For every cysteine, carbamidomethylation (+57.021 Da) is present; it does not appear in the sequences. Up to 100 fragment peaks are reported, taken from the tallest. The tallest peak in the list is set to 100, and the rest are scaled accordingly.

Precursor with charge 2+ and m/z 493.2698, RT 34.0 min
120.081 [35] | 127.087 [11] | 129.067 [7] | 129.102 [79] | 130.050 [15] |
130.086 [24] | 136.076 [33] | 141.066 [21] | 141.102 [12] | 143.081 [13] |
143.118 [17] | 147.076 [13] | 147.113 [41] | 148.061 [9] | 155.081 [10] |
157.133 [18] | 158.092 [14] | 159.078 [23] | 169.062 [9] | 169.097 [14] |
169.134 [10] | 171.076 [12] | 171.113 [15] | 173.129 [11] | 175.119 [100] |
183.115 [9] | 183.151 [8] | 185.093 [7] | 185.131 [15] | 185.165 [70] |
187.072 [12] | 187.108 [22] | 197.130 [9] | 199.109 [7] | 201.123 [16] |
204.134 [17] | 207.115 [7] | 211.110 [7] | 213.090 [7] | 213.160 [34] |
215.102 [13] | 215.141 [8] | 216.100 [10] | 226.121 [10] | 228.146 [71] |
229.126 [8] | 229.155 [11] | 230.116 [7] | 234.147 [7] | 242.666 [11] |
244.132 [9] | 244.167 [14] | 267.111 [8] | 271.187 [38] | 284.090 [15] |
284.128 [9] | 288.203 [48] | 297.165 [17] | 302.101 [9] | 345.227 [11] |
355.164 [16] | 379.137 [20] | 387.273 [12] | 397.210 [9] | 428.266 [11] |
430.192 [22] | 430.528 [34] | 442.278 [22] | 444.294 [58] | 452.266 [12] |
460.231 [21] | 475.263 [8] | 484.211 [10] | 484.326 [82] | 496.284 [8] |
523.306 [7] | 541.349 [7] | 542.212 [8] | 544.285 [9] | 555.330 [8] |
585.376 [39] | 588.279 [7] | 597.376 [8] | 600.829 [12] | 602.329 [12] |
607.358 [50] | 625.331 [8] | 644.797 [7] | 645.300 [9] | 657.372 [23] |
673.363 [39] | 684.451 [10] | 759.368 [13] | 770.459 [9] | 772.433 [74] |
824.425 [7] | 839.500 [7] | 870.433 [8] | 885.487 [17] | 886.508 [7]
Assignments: 175.12: y1, 288.20: y2, 387.27: y3, 484.33: y4, 242.67: y4²⁺, 585.38: y5, 684.45: y6, 187.07: b2, 302.10: b3, 158.09: y1-NH3, 169.06: b2-H2O, 284.09: b3-H2O, 484.21: b5-H2O, 159.08: a2
Possible identities:
#1 EGDVTPVLR 0.99
Theoretical neutral mass: 984.5240 Da
Precursor error: +1.1 ppm
Matched intensity: 21%
Bonds covered: 7 of 8
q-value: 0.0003
Residues whose order the peaks leave open: E1-G2

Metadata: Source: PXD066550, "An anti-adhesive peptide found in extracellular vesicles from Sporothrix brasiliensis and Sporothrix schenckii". The specimen is from Sporothrix sp. Extracellular vesicles were isolated from two sporotrichosis agents, Sporothrix brasiliensis and Sporothrix schenckii, grown on solid medium, and their protein cargo was characterised by label-free proteomics to find shared and species-specific components. Three biological replicates per species were run, mostly in technical duplicate. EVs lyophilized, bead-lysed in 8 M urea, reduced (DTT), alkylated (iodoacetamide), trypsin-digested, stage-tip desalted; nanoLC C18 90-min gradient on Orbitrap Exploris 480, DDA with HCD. Proteolytic enzyme: trypsin. Acquisition details: instrument Orbitrap Exploris 480, fragmentation HCD.